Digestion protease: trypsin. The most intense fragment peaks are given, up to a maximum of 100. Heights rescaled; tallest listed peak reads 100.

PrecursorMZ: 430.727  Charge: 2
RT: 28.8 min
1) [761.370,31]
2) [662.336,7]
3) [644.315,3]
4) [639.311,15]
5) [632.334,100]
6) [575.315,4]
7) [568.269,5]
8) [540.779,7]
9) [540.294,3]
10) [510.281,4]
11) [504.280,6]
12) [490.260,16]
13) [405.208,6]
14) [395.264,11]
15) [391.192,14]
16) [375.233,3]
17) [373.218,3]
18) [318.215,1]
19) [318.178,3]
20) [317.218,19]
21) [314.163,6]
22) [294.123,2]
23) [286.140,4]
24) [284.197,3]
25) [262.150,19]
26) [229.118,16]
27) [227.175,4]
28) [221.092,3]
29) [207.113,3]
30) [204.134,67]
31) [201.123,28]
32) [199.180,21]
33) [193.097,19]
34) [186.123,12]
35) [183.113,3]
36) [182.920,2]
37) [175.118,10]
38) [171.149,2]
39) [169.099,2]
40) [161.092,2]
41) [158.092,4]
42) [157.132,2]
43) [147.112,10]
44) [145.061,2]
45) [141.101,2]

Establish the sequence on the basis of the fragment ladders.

The 2+ precursor ion, m/z 430.727, has neutral mass 859.439 Da.

y series (read from the C-terminus; start 19.018, water plus a proton):
y1 175.118: +156.100 = R
y2 262.150: +87.032 = S
y3 391.192: +129.042 = E
y4 504.280: +113.088 = L/I
y5 575.315: +71.035 = A
y6 632.334: +57.019 = G
y7 761.370: +129.036 = E
The last y ion falls 99.08 short of MH+, which corresponds to V

b series, reading in from the N-terminus, initial value a proton (1.007):
b2 229.118: +228.111 = maybe D + L/I, or E + V, or M + P; order not shown
b3 286.140: +57.022 = G

Match = VEGAIESR, mass (calc.) = 859.440 Da. The masses do not tell L from I, so that choice is not read from the ladders.

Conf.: 99%
Fragment matches: 175.118: y1; 262.150: y2; 391.192: y3; 504.280: y4; 575.315: y5; 632.334: y6; 761.370: y7; 229.118: b2; 286.140: b3; 158.092: y1-NH3; 201.123: a2